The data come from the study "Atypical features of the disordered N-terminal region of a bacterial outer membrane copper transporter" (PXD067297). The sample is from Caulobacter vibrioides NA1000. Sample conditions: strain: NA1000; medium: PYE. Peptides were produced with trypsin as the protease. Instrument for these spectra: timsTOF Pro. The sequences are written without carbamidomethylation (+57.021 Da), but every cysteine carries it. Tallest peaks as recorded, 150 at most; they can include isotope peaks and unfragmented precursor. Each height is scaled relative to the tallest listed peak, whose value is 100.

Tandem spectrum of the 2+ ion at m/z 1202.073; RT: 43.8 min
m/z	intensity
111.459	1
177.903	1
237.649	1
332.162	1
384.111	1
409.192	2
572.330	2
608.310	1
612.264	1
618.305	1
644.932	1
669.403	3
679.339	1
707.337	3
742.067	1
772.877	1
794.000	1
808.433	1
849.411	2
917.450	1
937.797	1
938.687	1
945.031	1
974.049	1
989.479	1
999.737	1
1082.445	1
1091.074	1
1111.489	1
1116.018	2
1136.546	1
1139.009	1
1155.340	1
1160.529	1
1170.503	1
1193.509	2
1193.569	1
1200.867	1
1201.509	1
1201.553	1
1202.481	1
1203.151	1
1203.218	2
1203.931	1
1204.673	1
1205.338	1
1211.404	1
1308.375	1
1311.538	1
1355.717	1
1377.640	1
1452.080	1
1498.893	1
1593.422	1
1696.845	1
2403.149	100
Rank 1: APYFDLPGGAVDGDETEPQAVVR
Estimated confidence: toss-up, 60%
Neutral mass: 2402.131 Da
Assignments: 332.162 [b3]; 669.403 [y6]; 707.337 [b6]; 989.479 [b10]; 1193.569 [prec-17(2+)]; 1696.845 [y17]; 2403.149 [prec]